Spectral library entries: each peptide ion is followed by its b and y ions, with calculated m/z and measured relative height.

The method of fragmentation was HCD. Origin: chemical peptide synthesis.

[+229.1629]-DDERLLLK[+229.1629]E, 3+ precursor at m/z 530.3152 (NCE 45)
m/z 148.060 (I=30) [y1]
m/z 253.163 (I=20) [y2^2+]
m/z 345.197 (I=350) [b1]
m/z 373.188 (I=270) [b4^2+]
m/z 429.730 (I=40) [b5^2+]
m/z 460.224 (I=999) [b2]
m/z 486.272 (I=70) [b6^2+]
m/z 500.839 (I=230) [y6^2+]
m/z 505.318 (I=400) [y2]
m/z 542.814 (I=30) [b7^2+]
m/z 565.361 (I=410) [y7^2+]
m/z 589.267 (I=210) [b3]
m/z 618.402 (I=340) [y3]
m/z 622.874 (I=70) [y8^2+]
m/z 731.486 (I=160) [y4]
m/z 745.368 (I=10) [b4]
m/z 844.570 (I=90) [y5]
m/z 1084.620 (I=10) [b7]

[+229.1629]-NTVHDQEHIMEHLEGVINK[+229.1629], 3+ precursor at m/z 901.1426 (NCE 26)
m/z 344.213 (I=83) [b1]
m/z 376.276 (I=638) [y1]
m/z 445.261 (I=139) [b2]
m/z 462.740 (I=83) [b6^2+]
m/z 490.319 (I=361) [y2]
m/z 527.262 (I=305) [b7^2+]
m/z 544.329 (I=222) [b3]
m/z 569.843 (I=139) [y8^2+]
m/z 595.791 (I=999) [b8^2+]
m/z 603.403 (I=472) [y3]
m/z 652.333 (I=444) [b9^2+]
m/z 681.388 (I=139) [b4]
m/z 702.471 (I=83) [y4]
m/z 717.854 (I=194) [b10^2+]
m/z 759.493 (I=638) [y5]
m/z 782.375 (I=472) [b11^2+]
m/z 796.415 (I=361) [b5]
m/z 850.904 (I=361) [b12^2+]
m/z 888.535 (I=749) [y6]
m/z 907.446 (I=250) [b13^2+]
m/z 924.474 (I=166) [b6]
m/z 953.506 (I=83) [y14^2+]
m/z 971.968 (I=194) [b14^2+]
m/z 1000.478 (I=194) [b15^2+]
m/z 1001.619 (I=444) [y7]
m/z 1050.013 (I=111) [b16^2+]
m/z 1053.516 (I=444) [b7]
m/z 1138.678 (I=305) [y8]
m/z 1163.576 (I=83) [b18^2+]
m/z 1190.575 (I=278) [b8]
m/z 1267.721 (I=166) [y9]
m/z 1303.659 (I=139) [b9]
m/z 1398.761 (I=194) [y10]
m/z 1434.700 (I=83) [b10]
m/z 1511.845 (I=55) [y11]
m/z 1563.742 (I=111) [b11]

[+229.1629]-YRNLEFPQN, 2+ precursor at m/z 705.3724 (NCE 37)
m/z 133.061 (I=80) [y1]
m/z 261.119 (I=100) [y2]
m/z 358.172 (I=619) [y3]
m/z 388.734 (I=90) [b4^2+]
m/z 393.234 (I=30) [b1]
m/z 453.256 (I=999) [b5^2+]
m/z 505.241 (I=110) [y4]
m/z 526.790 (I=529) [b6^2+]
m/z 549.335 (I=50) [b2]
m/z 575.316 (I=529) [b7^2+]
m/z 639.346 (I=559) [b8^2+]
m/z 663.378 (I=60) [b3]
m/z 776.462 (I=60) [b4]
m/z 905.504 (I=799) [b5]
m/z 1017.511 (I=50) [y8]
m/z 1052.573 (I=370) [b6]

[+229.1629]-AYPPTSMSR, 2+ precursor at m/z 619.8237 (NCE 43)
m/z 175.119 (I=569) [y1]
m/z 262.151 (I=80) [y2]
m/z 301.207 (I=989) [b1]
m/z 339.666 (I=40) [y6^2+]
m/z 388.192 (I=50) [y7^2+]
m/z 393.191 (I=50) [y3]
m/z 464.271 (I=999) [b2]
m/z 480.223 (I=70) [y4]
m/z 561.323 (I=70) [b3]
m/z 581.271 (I=40) [y5]
m/z 678.324 (I=180) [y6]
m/z 759.424 (I=70) [b5]
m/z 775.377 (I=420) [y7]
m/z 846.456 (I=90) [b6]
m/z 938.440 (I=110) [y8]

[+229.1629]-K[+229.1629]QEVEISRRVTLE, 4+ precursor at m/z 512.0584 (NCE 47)
m/z 148.060 (I=260) [y1]
m/z 261.145 (I=80) [y2]
m/z 294.218 (I=180) [b1^2+]
m/z 358.247 (I=240) [b2^2+]
m/z 422.768 (I=999) [b3^2+]
m/z 472.302 (I=250) [b4^2+]
m/z 476.957 (I=80) [b8^3+]
m/z 487.293 (I=100) [y8^2+]
m/z 528.991 (I=30) [b9^3+]
m/z 536.824 (I=440) [b5^2+]
m/z 551.814 (I=20) [y9^2+]
m/z 587.428 (I=30) [b1]
m/z 593.366 (I=70) [b6^2+]
m/z 601.349 (I=90) [y10^2+]
m/z 617.362 (I=60) [y5]
m/z 636.882 (I=80) [b7^2+]
m/z 714.932 (I=40) [b8^2+]
m/z 729.899 (I=30) [y12^2+]
m/z 792.983 (I=30) [b9^2+]

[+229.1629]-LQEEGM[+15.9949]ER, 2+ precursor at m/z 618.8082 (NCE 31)
m/z 175.119 (I=879) [y1]
m/z 304.162 (I=190) [y2]
m/z 343.254 (I=669) [b1]
m/z 471.313 (I=370) [b2]
m/z 508.218 (I=569) [y4]
m/z 600.355 (I=779) [b3]
m/z 637.261 (I=400) [y5]
m/z 729.398 (I=999) [b4]
m/z 766.304 (I=180) [y6]
m/z 786.419 (I=460) [b5]
m/z 894.362 (I=490) [y7]
m/z 933.455 (I=280) [b6]
m/z 1062.497 (I=529) [b7]

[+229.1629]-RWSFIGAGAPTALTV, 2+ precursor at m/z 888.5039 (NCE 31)
m/z 219.134 (I=180) [y2]
m/z 332.218 (I=20) [y3]
m/z 386.271 (I=40) [b1]
m/z 524.300 (I=20) [b7^2+]
m/z 552.811 (I=70) [b8^2+]
m/z 572.351 (I=10) [b2]
m/z 588.330 (I=320) [b9^2+]
m/z 601.356 (I=130) [y6]
m/z 636.856 (I=60) [b10^2+]
m/z 659.383 (I=20) [b3]
m/z 672.393 (I=10) [y7]
m/z 687.380 (I=490) [b11^2+]
m/z 722.899 (I=999) [b12^2+]
m/z 779.441 (I=659) [b13^2+]
m/z 806.451 (I=30) [b4]
m/z 829.964 (I=320) [b14^2+]
m/z 857.473 (I=20) [y10]
m/z 919.535 (I=60) [b5]
m/z 976.557 (I=20) [b6]
m/z 1047.594 (I=40) [b7]
m/z 1104.615 (I=40) [b8]
m/z 1175.652 (I=250) [b9]
m/z 1373.753 (I=20) [b11]
m/z 1444.790 (I=60) [b12]
m/z 1557.874 (I=30) [b13]

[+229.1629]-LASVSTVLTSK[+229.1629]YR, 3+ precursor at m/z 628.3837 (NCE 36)
m/z 175.119 (I=867) [y1]
m/z 338.182 (I=209) [y2]
m/z 343.254 (I=999) [b1]
m/z 348.224 (I=66) [y3^2+]
m/z 391.740 (I=143) [y4^2+]
m/z 414.291 (I=494) [b2]
m/z 442.264 (I=187) [y5^2+]
m/z 498.806 (I=285) [y6^2+]
m/z 501.323 (I=680) [b3]
m/z 548.340 (I=209) [y7^2+]
m/z 598.864 (I=165) [y8^2+]
m/z 600.392 (I=637) [b4]
m/z 642.380 (I=351) [y9^2+]
m/z 687.424 (I=505) [b5]
m/z 691.914 (I=187) [y10^2+]
m/z 695.440 (I=77) [y3]
m/z 735.430 (I=494) [y11^2+]
m/z 770.948 (I=999) [y12^2+]
m/z 773.484 (I=230) [b11^2+]
m/z 782.472 (I=263) [y4]
m/z 788.472 (I=768) [b6]
m/z 855.016 (I=417) [b12^2+]
m/z 883.520 (I=582) [y5]
m/z 887.540 (I=362) [b7]
m/z 996.604 (I=428) [y6]
m/z 1095.672 (I=132) [y7]
m/z 1101.672 (I=33) [b9]
m/z 1196.720 (I=77) [y8]
m/z 1283.752 (I=176) [y9]